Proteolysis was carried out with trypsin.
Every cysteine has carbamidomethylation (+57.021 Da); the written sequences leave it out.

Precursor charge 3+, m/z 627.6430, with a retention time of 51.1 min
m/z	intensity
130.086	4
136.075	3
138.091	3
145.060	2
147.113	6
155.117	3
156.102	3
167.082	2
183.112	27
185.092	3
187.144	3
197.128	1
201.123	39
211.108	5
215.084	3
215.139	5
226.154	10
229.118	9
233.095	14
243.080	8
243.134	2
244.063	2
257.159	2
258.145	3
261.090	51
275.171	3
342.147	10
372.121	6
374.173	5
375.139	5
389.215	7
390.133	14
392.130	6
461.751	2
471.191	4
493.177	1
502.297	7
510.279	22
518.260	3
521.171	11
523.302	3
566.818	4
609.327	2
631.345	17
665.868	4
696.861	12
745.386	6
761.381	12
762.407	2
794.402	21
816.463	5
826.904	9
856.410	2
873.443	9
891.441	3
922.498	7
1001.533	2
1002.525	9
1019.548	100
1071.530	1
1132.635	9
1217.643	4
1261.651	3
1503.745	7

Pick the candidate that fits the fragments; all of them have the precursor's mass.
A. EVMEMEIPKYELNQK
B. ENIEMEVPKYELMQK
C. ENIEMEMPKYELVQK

Answer: A

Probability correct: 0.99
Annotated peaks: y1 = 147.113, y2 = 275.171, y2²⁺ = 138.091, y3 = 389.215, y4 = 502.297, y5 = 631.345, y6 = 794.402, y7 = 922.498, y7²⁺ = 461.751, y8 = 1019.548, y8²⁺ = 510.279, y9 = 1132.635, y9²⁺ = 566.818, y11²⁺ = 696.861, y12²⁺ = 761.381, y13²⁺ = 826.904, b2 = 229.118, y1-NH3 = 130.086, y2-H2O = 257.159, y2-NH3 = 258.145, y8-H2O = 1001.533, y8-NH3 = 1002.525, y12-H2O = 1503.745, b2-H2O = 211.108, b3-H2O = 342.147, b4-H2O = 471.191, a2 = 201.123, internal-EI-CO = 215.139, internal-PK = 226.154, internal-ME-CO = 233.095, internal-ME-H2O = 243.080, internal-EI = 243.134, internal-ME = 261.090, internal-EME-H2O = 372.121, internal-MEI = 374.173, internal-EME = 390.133, internal-MEM = 392.130, internal-PKYE = 518.260, internal-MEME = 521.171, internal-PKYELN = 745.386, immonium Y = 136.075